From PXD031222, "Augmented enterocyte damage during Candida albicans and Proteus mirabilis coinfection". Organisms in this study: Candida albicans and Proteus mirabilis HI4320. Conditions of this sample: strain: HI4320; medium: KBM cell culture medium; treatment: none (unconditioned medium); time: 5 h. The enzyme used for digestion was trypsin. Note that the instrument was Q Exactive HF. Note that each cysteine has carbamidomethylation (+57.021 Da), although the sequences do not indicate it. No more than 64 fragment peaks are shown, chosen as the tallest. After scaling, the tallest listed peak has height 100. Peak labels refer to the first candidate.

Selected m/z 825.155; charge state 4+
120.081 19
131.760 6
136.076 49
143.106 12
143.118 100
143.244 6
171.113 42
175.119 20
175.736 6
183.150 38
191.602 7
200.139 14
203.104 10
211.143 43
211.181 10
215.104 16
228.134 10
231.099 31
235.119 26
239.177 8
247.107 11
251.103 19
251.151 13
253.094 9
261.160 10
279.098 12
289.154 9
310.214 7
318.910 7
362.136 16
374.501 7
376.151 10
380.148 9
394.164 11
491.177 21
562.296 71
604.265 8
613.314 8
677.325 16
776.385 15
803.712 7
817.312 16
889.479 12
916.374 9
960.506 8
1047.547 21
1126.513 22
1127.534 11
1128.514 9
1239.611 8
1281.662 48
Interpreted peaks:
y1 +R 175.119
y5 562.296
y6 +D 677.325
y7 +V 776.385
y8 +I 889.479
y9 +A 960.506
y10 +S 1047.547
y12 +PH 1281.662
b2 +GI 171.113
b22^3+ 803.712
a2 143.118
int. LP-28 183.150
int. TE-28 203.104
int. LP 211.143
int. VD 215.104
int. TE 231.099
int. PH 235.119
int. DY-28 251.103
int. HD 253.094
int. DY 279.098
int. PLV 310.214
int. DYT-18 362.136
int. YTE-18 376.151
int. DYT 380.148
int. YTE 394.164
imm F 120.081
imm Y 136.076
What it could be:
1. GIVDYTELPLVSTDFNHDPHSAIVDGTQTR (highly likely)
Chemical formula: C144H221N39O50
Calculated mass: 3296.5949 Da
Explained intensity: 74%
Precursor neutral mass: 3296.591 Da
Order taken from the database: G1-I2, V3-D18, P19-H20, G26-T29